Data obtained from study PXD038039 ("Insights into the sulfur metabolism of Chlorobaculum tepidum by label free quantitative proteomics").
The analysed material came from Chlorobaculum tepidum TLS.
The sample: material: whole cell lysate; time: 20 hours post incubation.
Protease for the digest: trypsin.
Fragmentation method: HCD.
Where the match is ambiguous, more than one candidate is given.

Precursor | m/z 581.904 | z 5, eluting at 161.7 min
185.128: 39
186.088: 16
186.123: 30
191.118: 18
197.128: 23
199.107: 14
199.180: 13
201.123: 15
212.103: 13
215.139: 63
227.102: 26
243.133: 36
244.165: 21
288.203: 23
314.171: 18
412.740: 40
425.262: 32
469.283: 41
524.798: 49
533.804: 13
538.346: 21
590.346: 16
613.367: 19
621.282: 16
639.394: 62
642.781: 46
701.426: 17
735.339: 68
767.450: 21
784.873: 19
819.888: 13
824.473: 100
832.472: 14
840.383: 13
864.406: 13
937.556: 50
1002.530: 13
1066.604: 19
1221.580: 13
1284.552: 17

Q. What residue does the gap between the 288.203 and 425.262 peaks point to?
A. The spacing comes out at 137.059. That corresponds to histidine (H), residue mass 137.059.

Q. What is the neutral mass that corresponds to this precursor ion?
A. 2904.484 Da, the result of (m/z minus 1.00728) times 5.

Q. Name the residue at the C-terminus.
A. The residue is arginine (R).

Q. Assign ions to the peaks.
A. internal AL at 185.128, internal GQ at 186.088, b2 at 186.123, internal TI-H2O at 197.128, internal PE-CO at 199.107, internal TI at 215.139, internal PE at 227.102, internal LE at 243.133, y2 at 288.203, internal ALE at 314.171, y7 2+ at 412.740, y3 at 425.262, y8 2+ at 469.283, y9-H2O 2+ at 524.798, y9 2+ at 533.804, y4 at 538.346, y10 2+ at 590.346, b11 2+ at 621.282, y5 at 639.394, b13 2+ at 735.339, y6 at 767.450, b14 2+ at 784.873, y7 at 824.473, y8 at 937.556, y9 at 1066.604

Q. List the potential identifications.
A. GKPEAM(ox)PEHFTIDVSALELGQTLHIR
P(correct): 99%